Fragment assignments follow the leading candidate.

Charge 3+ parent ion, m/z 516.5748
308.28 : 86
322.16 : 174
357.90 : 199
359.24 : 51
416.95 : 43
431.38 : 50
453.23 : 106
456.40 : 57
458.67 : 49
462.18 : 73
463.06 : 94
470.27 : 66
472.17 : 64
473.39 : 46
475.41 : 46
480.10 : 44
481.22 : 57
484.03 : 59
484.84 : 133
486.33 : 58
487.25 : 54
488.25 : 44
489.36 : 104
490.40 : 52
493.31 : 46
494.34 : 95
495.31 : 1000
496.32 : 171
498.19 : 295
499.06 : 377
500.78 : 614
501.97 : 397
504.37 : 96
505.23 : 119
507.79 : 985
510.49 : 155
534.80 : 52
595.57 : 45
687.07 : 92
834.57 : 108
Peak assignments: b3^2 322.16, b4^2 357.90, b1 359.24, b5^2 431.38, y7^2 453.23, b6^2 495.31, y5 or b9^2 687.07, y6 834.57
Hits:
* (tmt)-EM(ox)HAFQC(cam)SHR	medium, 75%
Measured neutral mass: 1546.703 Da

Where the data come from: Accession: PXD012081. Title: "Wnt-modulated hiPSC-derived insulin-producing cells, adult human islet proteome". The sample was prepared from Homo sapiens. Conditions of this sample: run type: fraction series; material: hiPSC-derived pancreatic endocrine cells and adult pancreatic islets (mixed in TMT pool); extract: basic pH reversed-phase peptide fraction. Protease for the digest: trypsin. Fragment spectra were generated by CID and measured on Orbitrap Fusion. Expect fragment mass errors of up to 0.5 m/z.